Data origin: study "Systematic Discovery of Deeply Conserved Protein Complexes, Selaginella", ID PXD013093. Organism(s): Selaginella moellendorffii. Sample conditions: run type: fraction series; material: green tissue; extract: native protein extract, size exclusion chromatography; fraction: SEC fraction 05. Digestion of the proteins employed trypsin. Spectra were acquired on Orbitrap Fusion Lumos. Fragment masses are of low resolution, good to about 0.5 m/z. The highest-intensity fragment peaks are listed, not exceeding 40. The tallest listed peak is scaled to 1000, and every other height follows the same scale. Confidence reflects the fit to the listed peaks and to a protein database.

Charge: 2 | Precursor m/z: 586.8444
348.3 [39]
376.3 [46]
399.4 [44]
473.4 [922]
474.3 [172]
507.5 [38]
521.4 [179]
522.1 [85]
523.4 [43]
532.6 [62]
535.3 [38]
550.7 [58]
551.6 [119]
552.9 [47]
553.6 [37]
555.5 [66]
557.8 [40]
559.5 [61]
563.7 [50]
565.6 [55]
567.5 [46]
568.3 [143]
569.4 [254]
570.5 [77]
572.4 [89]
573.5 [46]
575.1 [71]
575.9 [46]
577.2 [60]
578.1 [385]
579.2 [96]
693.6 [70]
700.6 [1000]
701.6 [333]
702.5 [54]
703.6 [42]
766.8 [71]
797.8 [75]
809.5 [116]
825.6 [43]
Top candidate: RW[+31.9898]VILPPFL 0.85 or none of these 0.15
Modifications: dioxidation on W2; Chemical formula: C59H89N13O12; Calculated mass: 1171.6754 Da; Precursor error: -1.0 ppm; Intensity explained: 59%
Peak annotations:
700.6  b(5)
473.4  y(4)
578.1  precursor-H2O^2
701.6  b(5) isotope
569.4  b(4)-H2O
521.4  b(8)^2
376.3  y(3)